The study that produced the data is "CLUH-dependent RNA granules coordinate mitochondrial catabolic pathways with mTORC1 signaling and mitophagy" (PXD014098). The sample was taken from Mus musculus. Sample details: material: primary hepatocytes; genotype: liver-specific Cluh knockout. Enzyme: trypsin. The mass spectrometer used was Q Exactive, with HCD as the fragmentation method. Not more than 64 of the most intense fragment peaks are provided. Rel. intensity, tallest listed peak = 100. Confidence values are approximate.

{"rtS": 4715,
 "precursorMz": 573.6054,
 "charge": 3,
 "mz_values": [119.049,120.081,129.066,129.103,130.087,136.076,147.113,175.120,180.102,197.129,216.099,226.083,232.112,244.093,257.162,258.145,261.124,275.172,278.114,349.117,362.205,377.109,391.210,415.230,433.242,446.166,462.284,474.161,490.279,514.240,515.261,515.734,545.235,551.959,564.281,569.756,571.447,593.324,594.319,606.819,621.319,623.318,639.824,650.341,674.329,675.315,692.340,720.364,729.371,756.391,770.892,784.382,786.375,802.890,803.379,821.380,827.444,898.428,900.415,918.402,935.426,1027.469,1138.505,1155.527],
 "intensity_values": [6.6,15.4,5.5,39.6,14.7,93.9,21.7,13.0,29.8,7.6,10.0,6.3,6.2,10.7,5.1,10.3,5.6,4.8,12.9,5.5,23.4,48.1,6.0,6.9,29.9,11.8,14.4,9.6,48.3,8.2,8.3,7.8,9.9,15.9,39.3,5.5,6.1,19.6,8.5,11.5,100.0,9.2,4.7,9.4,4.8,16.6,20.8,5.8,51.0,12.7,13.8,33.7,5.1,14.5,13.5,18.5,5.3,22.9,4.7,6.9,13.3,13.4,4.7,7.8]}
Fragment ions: 147.113 y1 +K, 275.172 y2 +Q, 362.205 y3 +S, 433.242 y4 +A, 564.281 y5 +M, 692.340 y6 +Q, 821.380 y7 +E, 935.426 y8 +N, 391.210 b3 +RFS, 490.279 b4 +V, 621.319 b5 +M, 784.382 b6 +Y, 898.428 b7 +N, 1027.469 b8 +E, 514.240 b8^2, 1155.527 b9 +Q, 129.103 y1-H2O, 130.087 y1-NH3, 257.162 y2-H2O, 258.145 y2-NH3, 415.230 y4-H2O, 674.329 y6-H2O, 675.315 y6-NH3, 803.379 y7-H2O, 918.402 y8-NH3, 1138.505 b9-NH3, 569.756 b9-NH3^2, 462.284 a4, 593.324 a5, 756.391 a6, 216.099 int(SQ), 226.083 int(NE-H2O), 244.093 int(NE), 278.114 int(YN), 120.081 imm(F), 136.076 imm(Y)
Peptide matches:
1. RFSVMYNEQMASQK | 0.99
Elemental formula: C73H115N21O23S2; Calculated monoisotopic mass: 1717.7916 Da; Backbone bonds with an ion: 11 of 13; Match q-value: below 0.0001; Measured neutral mass: 1717.794 Da